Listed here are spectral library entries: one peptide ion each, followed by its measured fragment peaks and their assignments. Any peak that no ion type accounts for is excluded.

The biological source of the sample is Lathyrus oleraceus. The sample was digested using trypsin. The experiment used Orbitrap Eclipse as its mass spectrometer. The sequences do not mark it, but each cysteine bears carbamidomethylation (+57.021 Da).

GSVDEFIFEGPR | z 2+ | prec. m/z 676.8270
<peaks>
120.081:26 immonium F
175.119:7 y1
187.107:6 SV internal
215.103:10 VD internal
226.119:22 b3-H2O
245.077:14 DE internal
272.171:7 y2
312.165:7 y3-NH3
329.193:48 y3
344.147:6 VDE internal
359.156:9 b4
392.145:12 DEF internal
458.236:21 y4
470.187:7 b5-H2O
488.201:6 b5
605.304:91 y5
718.388:82 y6
865.457:88 y7
976.481:8 y8-H2O
994.499:52 y8
1091.509:8 y9-H2O
1109.525:100 y9
</peaks>
Match confidence: 99%

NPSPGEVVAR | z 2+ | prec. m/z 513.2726
<peaks>
157.097:7 PS-CO internal
175.119:7 y1
184.108:5 a2
185.092:6 PS internal
195.076:20 b2-NH3
212.103:29 b2
246.156:6 y2
281.125:2 b3-H2O
282.109:11 b3-NH3
284.125:4 PGE internal
299.136:6 b3
345.225:8 y3
355.202:3 y7-H2O^2
364.209:34 y7^2
383.193:4 PGEV internal
398.720:4 y8-H2O^2
407.725:5 y8^2
444.294:17 y4
456.250:6 y9^2
504.265:2 p-H2O^2
573.336:7 y5
630.358:22 y6
709.400:2 y7-H2O
710.384:3 y7-NH3
727.410:100 y7
814.442:21 y8
</peaks>
Match confidence: 99%

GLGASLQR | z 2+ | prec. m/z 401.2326
<peaks>
86.096:37 immonium L/I
101.071:4 immonium Q
143.118:82 a2
171.113:14 b2
175.119:12 y1
216.098:3 GAS internal
228.135:10 b3
242.150:2 LQ internal
286.151:7 y2-NH3
303.178:6 y2
392.228:6 p-H2O^2
416.262:6 y3
486.268:2 y4-NH3
503.294:27 y4
574.331:11 y5
613.342:4 y6-H2O
614.326:4 y6-NH3
631.352:100 y6
</peaks>
Match confidence: 99%

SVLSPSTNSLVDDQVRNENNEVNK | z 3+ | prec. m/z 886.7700
<peaks>
129.102:4 y1-H2O
157.097:6 SP-CO internal
159.113:60 a2
173.129:5 LS-CO internal
185.092:5 SP internal
187.108:30 b2
201.123:16 LS internal
261.156:16 y2
300.192:21 b3
360.225:6 y3
369.214:5 b4-H2O
387.224:12 b4
672.338:5 y11^2
729.851:7 y12^2
787.042:8 y21^3
787.374:17 y21^3 isotope
836.899:14 y14^2
893.437:9 y15^2
936.956:15 y16^2
993.977:19 y17^2
1044.501:18 y18^2
1079.509:7 y19-NH3^2
1088.016:24 y19^2
1116.534:5 y9
1127.539:7 y20-H2O^2
1128.031:21 y20-NH3^2
1136.542:100 y20^2
1171.549:9 y21-NH3^2
1180.056:33 y21^2
1236.597:14 y22^2
1343.662:8 y11
1458.689:7 y12
1573.711:6 y13
</peaks>
Match confidence: 99%

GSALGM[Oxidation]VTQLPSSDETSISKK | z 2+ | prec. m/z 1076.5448
<peaks>
129.102:4 y1-H2O
198.087:10 b3-H2O
216.134:5 SK internal
362.241:11 y3
469.242:8 b6-CH4SO
515.228:9 b6-H2O
533.240:8 b6
562.357:6 y5
568.311:10 b7-CH4SO
614.300:5 b7-H2O
632.309:5 b7
663.406:5 y6
792.451:8 y7
861.415:4 b9
910.496:5 b10-CH4SO
956.489:6 b10-H2O
974.499:8 b10
994.507:4 y9
1068.042:5 p-NH3^2
1081.536:5 y10
1160.579:7 y11-H2O
1178.594:90 y11
1179.596:100 y11 isotope
1291.679:19 y12
1292.680:27 y12 isotope
1402.716:8 y13-NH3
1403.714:9 y13-NH3 isotope
1419.736:4 y13
1520.782:15 y14
1619.853:4 y15
</peaks>
Match confidence: 99%

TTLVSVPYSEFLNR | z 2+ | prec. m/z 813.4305
<peaks>
120.081:4 immonium F
175.120:4 y1
185.093:13 b2-H2O
185.166:5 LV-CO internal
187.145:4 TL-CO internal
203.103:8 b2
213.160:4 LV internal
215.139:4 TL internal
282.182:6 LVS-H2O internal
298.177:48 b3-H2O
300.192:4 LVS internal
314.208:4 TLV internal
316.188:9 b3
387.260:4 a4
415.255:7 b4
484.278:14 b5-H2O
502.292:5 b5
549.314:4 y4
765.383:5 y6
928.452:4 y7
1008.487:6 y8-NH3
1025.505:100 y8
1124.577:8 y9
1211.604:20 y10
1310.675:6 y11
</peaks>
Match confidence: 99%